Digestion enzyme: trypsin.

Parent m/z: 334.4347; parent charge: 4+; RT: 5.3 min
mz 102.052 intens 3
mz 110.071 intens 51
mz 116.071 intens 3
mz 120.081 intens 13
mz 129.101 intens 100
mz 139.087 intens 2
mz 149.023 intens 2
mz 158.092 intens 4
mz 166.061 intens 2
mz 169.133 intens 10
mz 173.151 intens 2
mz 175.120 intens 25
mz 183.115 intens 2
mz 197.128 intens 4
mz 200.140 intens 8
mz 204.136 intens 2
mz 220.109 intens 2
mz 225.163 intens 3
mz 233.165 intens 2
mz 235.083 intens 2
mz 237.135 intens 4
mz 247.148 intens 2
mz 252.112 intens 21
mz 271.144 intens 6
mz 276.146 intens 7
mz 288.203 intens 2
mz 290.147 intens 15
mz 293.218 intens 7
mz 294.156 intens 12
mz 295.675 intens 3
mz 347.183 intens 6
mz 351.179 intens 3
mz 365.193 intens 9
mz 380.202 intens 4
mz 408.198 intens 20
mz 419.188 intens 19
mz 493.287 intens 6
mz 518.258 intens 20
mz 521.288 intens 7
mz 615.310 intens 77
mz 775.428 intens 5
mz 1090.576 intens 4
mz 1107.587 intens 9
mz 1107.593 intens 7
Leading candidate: AGVHNIKPVEDR
Confidence in the match: 99%
Mods: none | Mass error: -0.4 ppm | Bonds covered: 7 of 11 | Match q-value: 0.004 | Precursor neutral mass: 1333.710 Da
Ion assignments: 615.310 is y5+, 110.071 is imm. H, 175.120 is y1+, 252.112 is internal-HN, 408.198 is internal-GVHN, 518.258 is y4+, 419.188 is y3+, 290.147 is y2+, 294.156 is internal-GVH, 169.133 is internal-PV-CO, 365.193 is b4+, 200.140 is a3+, 1107.593 is y9+, 493.287 is internal-HNIK, 347.183 is b4-H2O+, 237.135 is internal-VH, 1090.576 is y9-NH3+, 197.128 is internal-PV, 158.092 is y1-NH3+, 351.179 is internal-VHN